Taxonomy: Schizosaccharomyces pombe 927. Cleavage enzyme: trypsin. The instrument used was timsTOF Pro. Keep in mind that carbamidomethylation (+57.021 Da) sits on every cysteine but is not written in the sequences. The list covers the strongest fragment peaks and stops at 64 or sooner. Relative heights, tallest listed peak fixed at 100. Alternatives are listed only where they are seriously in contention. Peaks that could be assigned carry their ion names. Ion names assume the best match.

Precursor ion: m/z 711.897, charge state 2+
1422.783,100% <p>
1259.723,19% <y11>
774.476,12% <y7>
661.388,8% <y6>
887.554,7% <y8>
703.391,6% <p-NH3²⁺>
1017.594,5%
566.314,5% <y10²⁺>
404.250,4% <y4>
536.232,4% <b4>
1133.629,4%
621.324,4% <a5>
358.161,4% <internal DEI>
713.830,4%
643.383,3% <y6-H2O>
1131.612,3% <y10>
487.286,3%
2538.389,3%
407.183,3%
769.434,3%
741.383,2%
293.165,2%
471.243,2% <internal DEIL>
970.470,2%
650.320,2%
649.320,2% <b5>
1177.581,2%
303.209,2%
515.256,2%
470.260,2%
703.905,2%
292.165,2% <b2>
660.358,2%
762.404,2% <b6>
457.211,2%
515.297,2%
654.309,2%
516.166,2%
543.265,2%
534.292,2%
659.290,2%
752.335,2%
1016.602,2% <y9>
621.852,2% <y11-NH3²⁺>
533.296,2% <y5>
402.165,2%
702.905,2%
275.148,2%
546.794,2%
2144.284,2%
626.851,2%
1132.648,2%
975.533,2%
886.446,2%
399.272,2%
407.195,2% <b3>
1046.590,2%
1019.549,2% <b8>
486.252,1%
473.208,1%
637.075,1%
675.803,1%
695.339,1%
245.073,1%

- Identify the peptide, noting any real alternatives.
  YKDEILKETGVK, confident, 99%

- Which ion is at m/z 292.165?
  Assignment for m/z 292.165: b2, i.e. the first 2 residues (YK), charge 1+.

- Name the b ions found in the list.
  b2, b3, b4, b5, b6 and b8.

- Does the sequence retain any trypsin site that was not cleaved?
  2, on the C-terminal side of K2 and K7.

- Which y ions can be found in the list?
  y4, y5, y6, y7, y8, y9, y10 and y11.